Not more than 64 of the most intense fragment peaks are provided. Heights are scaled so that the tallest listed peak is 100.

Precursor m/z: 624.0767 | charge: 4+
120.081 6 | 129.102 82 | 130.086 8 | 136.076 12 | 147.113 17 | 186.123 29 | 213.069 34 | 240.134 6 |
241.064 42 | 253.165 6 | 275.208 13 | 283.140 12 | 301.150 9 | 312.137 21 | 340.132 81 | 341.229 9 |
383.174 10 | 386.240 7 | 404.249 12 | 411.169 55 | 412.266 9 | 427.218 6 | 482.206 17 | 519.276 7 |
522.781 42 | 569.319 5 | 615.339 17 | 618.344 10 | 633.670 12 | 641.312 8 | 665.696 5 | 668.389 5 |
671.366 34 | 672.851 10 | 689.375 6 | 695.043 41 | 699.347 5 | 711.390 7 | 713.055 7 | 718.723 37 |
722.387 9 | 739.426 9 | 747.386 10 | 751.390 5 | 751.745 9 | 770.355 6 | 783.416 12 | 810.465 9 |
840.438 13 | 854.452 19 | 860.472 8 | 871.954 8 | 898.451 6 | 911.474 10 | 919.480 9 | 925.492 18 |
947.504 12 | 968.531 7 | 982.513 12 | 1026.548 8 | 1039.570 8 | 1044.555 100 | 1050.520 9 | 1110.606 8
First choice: C(pyrocam)PVAAIRPAMVDGKPSLEVDEKK
Match confidence: 75%
Close rivals: something unlisted (confidence 25%)
Neutral mass: 2492.278 Da
Assignments: 129.102 = y1-18, 130.086 = y1-17, 147.113 = y1, 186.123 = internal-GK, 213.069 = a2, 241.064 = b2, 275.208 = y2, 301.150 = internal-DGK, 312.137 = a3, 340.132 = b3, 341.229 = internal-AIR, 383.174 = a4, 386.240 = y3-18, 404.249 = y3, 411.169 = b4, 412.266 = internal-AAIR, 427.218 = internal-PSLE, 482.206 = b5, 519.276 = y4, 522.781 = y9^2, 615.339 = y11^2, 618.344 = y5, 633.670 = y17^3, 641.312 = internal-PSLEVD, 671.366 = y18^3, 672.851 = y12^2, 695.043 = y19^3, 718.723 = y20^3, 722.387 = y13^2, 747.386 = y6, 751.390 = b7, 751.745 = y21^3, 860.472 = y7, 871.954 = y16^2, 919.480 = b9, 947.504 = y8, 1026.548 = y9-18, 1044.555 = y9, 1050.520 = b10

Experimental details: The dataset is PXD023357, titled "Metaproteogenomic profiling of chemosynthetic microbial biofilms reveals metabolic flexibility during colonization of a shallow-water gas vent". Metaproteogenomic study of filamentous chemosynthetic microbial biofilms at a shallow-water CO2/H2S gas vent, comparing a young biofilm (grown 4 days on glass slides) with an established filament community on rocks. One sample of each stage was analysed by label-free metaproteomics, with metagenomes used for protein identification. The sample: organism: microbial mat metagenome (Epsilon- and Gammaproteobacteria); material: filamentous microbial biofilm; setting: shallow-water marine gas vent, about 3 m depth; extract: total protein, Laemmli buffer and urea, in-gel trypsin digest; method: label-free nanoLC-MS/MS, C18, Q Exactive HF, data-dependent acquisition. Proteolysis: trypsin.